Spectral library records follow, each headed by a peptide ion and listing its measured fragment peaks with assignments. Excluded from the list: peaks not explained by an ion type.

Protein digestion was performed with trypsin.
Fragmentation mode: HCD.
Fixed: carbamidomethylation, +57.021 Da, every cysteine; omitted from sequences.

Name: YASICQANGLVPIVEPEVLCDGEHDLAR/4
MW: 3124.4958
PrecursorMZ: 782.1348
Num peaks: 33
227.103 314 EP internal
229.118 141 VE internal
235.107 150 b2
246.157 109 y2
289.097 89 CQ internal
310.213 472 LVP internal
326.172 285 VEP internal
359.241 247 y3
439.257 496 PIVE internal
593.271 110 y10++
611.325 192 y5
642.805 136 y11++
650.317 192 y17+++
755.853 999 y13++
797.391 456 y7
811.368 293 y14-H2O++
820.374 111 y14++
869.912 293 y15++
912.423 231 y8
926.448 92 y16++
947.413 94 b9-H2O
948.390 186 b9-NH3
965.415 340 b9
974.976 440 y17++
1060.493 91 b10-H2O
1072.448 450 y9
1078.492 133 b10
1185.533 427 y10
1284.604 181 y11
1510.699 849 y13
1639.754 141 y14
1640.753 158 y14 13C
1738.807 108 y15
Confidence in the match: 0.99